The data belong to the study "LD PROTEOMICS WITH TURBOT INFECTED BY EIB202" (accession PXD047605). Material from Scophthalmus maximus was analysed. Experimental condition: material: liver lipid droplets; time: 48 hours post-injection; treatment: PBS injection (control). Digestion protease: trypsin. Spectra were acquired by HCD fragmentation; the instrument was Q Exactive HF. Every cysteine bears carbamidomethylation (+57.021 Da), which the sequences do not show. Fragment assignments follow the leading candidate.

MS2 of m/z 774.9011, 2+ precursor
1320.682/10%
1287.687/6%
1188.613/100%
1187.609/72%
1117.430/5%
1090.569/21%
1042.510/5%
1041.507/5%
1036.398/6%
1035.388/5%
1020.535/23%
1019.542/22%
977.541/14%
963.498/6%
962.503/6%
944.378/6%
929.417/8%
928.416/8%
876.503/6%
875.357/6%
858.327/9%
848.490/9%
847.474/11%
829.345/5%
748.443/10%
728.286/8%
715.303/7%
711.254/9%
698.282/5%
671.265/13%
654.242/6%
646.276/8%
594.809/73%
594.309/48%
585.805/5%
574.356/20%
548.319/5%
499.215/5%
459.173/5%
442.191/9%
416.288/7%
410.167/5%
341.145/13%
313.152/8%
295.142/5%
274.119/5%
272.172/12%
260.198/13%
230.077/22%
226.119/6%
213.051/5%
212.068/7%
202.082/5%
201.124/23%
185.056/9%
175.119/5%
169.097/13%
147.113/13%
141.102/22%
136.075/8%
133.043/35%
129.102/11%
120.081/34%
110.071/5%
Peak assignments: 175.119 y1, 272.172 y2, 548.319 y4, 748.443 y6, 876.503 y7, 977.541 y8, 1320.682 y11, 459.173 b4, 201.124 a2, 136.075 imm Y
Candidate: DIN[Deamidated]DITQSIYIPR
ID confidence: fairly high, 90%
Could also be: none close
Elemental formula: C68H109N17O24
Theoretical neutral mass: 1547.7831 Da
Precursor error: +2.9 ppm
Matched intensity: 11%
Backbone bonds with an ion: 8 of 12
Precursor neutral mass: 1547.788 Da
Residues whose order the peaks leave open: D1-I2, N3-D4, S8-I9, Y10-I11